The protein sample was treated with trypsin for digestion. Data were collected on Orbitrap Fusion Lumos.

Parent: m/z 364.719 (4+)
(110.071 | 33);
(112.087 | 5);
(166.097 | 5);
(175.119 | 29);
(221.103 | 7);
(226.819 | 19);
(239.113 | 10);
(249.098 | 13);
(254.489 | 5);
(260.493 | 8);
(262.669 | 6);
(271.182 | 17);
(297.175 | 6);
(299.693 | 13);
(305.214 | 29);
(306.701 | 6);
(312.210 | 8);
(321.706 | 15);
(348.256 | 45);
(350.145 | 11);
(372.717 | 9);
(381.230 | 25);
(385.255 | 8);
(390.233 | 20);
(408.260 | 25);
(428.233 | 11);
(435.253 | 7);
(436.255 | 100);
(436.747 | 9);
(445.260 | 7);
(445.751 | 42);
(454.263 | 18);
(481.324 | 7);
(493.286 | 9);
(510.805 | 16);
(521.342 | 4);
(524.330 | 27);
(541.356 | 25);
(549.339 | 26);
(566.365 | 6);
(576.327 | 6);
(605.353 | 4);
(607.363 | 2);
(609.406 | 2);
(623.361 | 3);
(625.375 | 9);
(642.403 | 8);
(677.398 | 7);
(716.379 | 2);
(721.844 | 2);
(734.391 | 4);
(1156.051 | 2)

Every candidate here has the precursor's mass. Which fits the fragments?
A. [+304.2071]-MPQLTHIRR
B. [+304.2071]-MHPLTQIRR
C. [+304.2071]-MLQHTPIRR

C, sequence [+304.2071]-MLQHTPIRR.

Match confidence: 99%
Fragment ions: imm H 110.07 | imm R-NH3 112.09 | y1 175.12 | HT-H2O internal 221.10 | HT internal 239.11 | y6(3+) 260.49 | y4-NH3(2+) 262.67 | y4(2+) 271.18 | whole tag 305.21 | y5(2+) 321.71 | y6-H2O(2+) 381.23 | y6(2+) 390.23 | a1 408.26 | b1 436.26 | y7-H2O(2+) 445.26 | y7-NH3(2+) 445.75 | y7(2+) 454.26 | y8(2+) 510.81 | a2 521.34 | y4-NH3 524.33 | y4 541.36 | b2 549.34 | y5-NH3 625.38 | y5 642.40 | b3 677.40